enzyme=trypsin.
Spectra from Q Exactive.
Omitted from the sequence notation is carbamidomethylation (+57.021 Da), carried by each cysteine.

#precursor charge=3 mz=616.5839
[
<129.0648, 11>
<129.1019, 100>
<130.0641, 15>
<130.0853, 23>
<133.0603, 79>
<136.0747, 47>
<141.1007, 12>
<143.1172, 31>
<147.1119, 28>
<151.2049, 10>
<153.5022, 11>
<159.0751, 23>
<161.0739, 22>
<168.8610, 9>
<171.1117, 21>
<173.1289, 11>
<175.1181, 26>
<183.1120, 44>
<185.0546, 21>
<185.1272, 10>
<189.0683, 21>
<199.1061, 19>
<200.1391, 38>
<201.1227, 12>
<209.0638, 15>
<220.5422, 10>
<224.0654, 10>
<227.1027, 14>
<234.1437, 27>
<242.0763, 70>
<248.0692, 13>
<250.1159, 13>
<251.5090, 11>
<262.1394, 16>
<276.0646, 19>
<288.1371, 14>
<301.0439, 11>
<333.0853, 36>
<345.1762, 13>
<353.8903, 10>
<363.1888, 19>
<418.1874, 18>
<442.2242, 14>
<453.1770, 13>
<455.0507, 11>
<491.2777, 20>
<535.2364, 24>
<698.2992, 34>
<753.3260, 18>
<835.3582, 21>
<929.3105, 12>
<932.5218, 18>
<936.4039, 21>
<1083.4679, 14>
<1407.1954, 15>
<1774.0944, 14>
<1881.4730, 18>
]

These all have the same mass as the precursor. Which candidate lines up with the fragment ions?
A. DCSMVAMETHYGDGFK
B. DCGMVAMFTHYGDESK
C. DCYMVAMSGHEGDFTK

DCGMVAMFTHYGDESK, candidate B. The matched b and y ions number 2 for A, 11 for B and 2 for C.

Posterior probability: 0.99
Peak labels:
- 129.1019: y1-H2O+
- 130.0853: y1-NH3+
- 136.0747: imm(Y)
- 147.1119: y1+
- 234.1437: y2+
- 248.0692: a2+
- 276.0646: b2+
- 288.1371: internal GMV
- 333.0853: b3+
- 345.1762: y3-H2O+
- 363.1888: y3+
- 418.1874: y7++
- 535.2364: y5+
- 698.2992: y6+
- 835.3582: y7+
- 936.4039: y8+
- 1083.4679: y9+